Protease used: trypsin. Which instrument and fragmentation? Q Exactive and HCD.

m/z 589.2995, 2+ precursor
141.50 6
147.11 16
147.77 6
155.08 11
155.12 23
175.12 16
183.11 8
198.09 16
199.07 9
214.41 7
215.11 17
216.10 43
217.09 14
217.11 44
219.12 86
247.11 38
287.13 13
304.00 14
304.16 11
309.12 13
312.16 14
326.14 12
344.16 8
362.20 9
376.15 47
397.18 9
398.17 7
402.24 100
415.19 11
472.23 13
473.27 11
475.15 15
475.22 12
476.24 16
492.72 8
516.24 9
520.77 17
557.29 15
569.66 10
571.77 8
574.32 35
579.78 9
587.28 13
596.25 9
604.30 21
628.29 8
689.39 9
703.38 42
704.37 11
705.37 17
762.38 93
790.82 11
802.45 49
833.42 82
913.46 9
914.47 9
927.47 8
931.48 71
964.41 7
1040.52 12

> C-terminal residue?
Lysine, K.

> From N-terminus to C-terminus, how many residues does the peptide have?
Residue count: 10.

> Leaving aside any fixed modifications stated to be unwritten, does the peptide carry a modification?
Yes, it carries oxidation on M1.

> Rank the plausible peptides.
{"M[Oxidation]VEVVQNQSK": "99%"}

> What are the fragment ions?
147.11 is y1, 183.11 is b2-CH4SO, 217.11 is y2-NH3, 219.12 is a2, 247.11 is b2, 312.16 is b3-CH4SO, 362.20 is y3, 376.15 is b3, 475.22 is b4, 476.24 is y4, 557.29 is precursor-CH4SO^2+, 587.28 is y5-NH3, 604.30 is y5, 703.38 is y6, 802.45 is y7, 913.46 is y8-H2O, 914.47 is y8-H2O isotope, 931.48 is y8

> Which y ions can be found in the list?
y1, y3, y4, y5, y6, y7 and y8.

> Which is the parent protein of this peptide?
Ribosome binding protein 1 (RRBP1, F1MDC1), residues 611 to 620.

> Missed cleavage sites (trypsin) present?
None were missed.

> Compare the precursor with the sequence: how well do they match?
Calculated m/z: 589.2977; error: +3.0 ppm.